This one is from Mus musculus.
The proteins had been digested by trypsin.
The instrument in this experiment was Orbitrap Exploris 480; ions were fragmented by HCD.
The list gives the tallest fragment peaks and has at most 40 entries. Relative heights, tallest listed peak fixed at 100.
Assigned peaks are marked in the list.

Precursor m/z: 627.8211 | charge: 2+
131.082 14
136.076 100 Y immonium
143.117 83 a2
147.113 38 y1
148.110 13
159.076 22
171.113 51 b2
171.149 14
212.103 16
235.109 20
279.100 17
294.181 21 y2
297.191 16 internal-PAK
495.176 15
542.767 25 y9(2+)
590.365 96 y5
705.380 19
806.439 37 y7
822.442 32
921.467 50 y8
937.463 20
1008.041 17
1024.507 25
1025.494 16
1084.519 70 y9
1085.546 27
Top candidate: AVYDTDPAKFK
Reliability: very high
Also possible: none
Mods: none; Elemental formula: C58H87N13O18; Mass error: -1.2 ppm; Intensity explained: 67%; Bonds covered: 6 of 10; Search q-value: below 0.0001; Taxon: Mus musculus; Measured neutral mass: 1253.628 Da